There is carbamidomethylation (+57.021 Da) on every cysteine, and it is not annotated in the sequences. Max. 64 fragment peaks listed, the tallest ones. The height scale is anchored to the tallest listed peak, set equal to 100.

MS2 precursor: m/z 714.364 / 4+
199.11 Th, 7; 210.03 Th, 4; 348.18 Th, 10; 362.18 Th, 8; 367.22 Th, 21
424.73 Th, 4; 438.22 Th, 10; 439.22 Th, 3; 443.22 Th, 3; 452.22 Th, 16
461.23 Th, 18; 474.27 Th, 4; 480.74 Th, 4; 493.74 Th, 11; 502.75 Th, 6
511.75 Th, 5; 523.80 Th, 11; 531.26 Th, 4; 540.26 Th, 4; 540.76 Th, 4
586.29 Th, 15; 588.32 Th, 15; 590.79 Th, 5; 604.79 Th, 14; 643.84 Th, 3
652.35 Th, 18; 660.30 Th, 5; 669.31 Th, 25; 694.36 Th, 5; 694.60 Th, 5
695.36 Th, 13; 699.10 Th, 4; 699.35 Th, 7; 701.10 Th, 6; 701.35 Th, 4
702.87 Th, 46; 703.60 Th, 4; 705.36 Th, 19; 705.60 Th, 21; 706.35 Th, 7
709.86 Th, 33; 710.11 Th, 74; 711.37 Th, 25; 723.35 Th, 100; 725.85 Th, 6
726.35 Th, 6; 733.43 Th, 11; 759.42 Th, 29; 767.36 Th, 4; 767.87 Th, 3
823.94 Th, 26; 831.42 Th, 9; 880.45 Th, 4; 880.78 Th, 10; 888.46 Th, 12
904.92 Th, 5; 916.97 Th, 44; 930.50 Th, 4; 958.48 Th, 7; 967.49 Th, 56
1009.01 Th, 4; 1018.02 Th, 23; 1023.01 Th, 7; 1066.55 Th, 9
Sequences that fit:
* NTVRDHPTTGEELTQEVVDTIRTSR, confident, 99%
Mods: none
Theoretical neutral mass: 2853.4217 Da
Share of listed intensity explained: 84%
Bond coverage: 17 of 24
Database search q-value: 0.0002
Residues whose order the peaks leave open: N1-T2, V3-D5, T20-R22, T23-R25
Peak annotations: [(723.35, "b6"), (710.11, "prec-NH3^4"), (967.49, "y17^2"), (702.87, "y12^2"), (916.97, "y16^2"), (709.86, "prec-H2O^4"), (759.42, "y13^2"), (823.94, "y14^2"), (711.37, "y19^3"), (669.31, "b12^2"), (1018.02, "y18^2"), (367.22, "y6^2"), (652.35, "y11^2"), (461.23, "b8^2"), (452.22, "b8-H2O^2"), (586.29, "b5"), (588.32, "y10^2"), (604.79, "b11^2"), (695.36, "a6"), (888.46, "y15^2"), (733.43, "y6"), (523.80, "y9^2"), (880.78, "y23^3 13C"), (831.42, "b22^3"), (1066.55, "y19^2"), (362.18, "b6^2"), (958.48, "y17-H2O^2"), (199.11, "internal-PT"), (726.35, "b13^2 13C"), (725.85, "b13^2"), (502.75, "b9-H2O^2"), (694.36, "y12-NH3^2"), (904.92, "b16^2"), (511.75, "b9^2"), (660.30, "b12-H2O^2"), (474.27, "y8^2"), (880.45, "y23^3"), (540.76, "b10^2 13C"), (531.26, "b10-H2O^2"), (1009.01, "y18-H2O^2"), (424.73, "y7^2"), (540.26, "b10^2"), (930.50, "y8-NH3"), (643.84, "y11-NH3^2")]

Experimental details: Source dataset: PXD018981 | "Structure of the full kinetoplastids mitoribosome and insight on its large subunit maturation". Species listed for the study: Leishmania tarentolae and Trypanosoma cruzi cruzi. The proteins were cleaved with trypsin. Instrument: Q Exactive.